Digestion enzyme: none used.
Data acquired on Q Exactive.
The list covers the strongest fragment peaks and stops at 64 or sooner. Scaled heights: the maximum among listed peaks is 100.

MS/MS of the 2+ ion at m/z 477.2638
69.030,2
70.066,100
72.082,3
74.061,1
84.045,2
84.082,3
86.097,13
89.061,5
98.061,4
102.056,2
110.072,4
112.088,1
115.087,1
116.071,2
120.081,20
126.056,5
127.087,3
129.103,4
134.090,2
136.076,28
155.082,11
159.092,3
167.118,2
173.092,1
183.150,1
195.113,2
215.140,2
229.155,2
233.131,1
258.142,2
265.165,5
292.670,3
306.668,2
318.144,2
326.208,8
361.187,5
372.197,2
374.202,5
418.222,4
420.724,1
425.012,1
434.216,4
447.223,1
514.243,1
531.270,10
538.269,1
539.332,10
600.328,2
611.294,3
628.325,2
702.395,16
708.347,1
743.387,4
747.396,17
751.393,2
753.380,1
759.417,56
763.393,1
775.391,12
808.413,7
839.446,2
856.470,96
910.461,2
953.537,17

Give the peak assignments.
70.07 -> immonium P, 86.10 -> immonium L/I, 112.09 -> immonium R-17, 127.09 -> int. PG-28, 136.08 -> immonium Y, 155.08 -> int. PG, 167.12 -> a2, 195.11 -> b2, 229.16 -> y2, 318.14 -> int. PGY, 326.21 -> y3, 434.22 -> int. GYGR, 531.27 -> int. PGYGR, 539.33 -> y5, 600.33 -> a6, 611.29 -> b6-17, 628.33 -> b6, 702.40 -> y6, 708.35 -> b7-17, 759.42 -> y7, 839.45 -> y8-17, 856.47 -> y8

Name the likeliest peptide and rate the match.
PPGYGRPPI, probability 99%

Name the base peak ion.
That's immonium P at m/z 70.066, in other words the immonium ion of proline.

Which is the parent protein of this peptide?
Enamelin (ENAM, Q9NRM1), residues 182 to 190.

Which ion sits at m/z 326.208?
Ion: y3. m/z: 326.208. Corresponds to the last 3 residues (PPI), charge 1+.

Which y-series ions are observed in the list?
y2, y3, y5, y6, y7 and y8.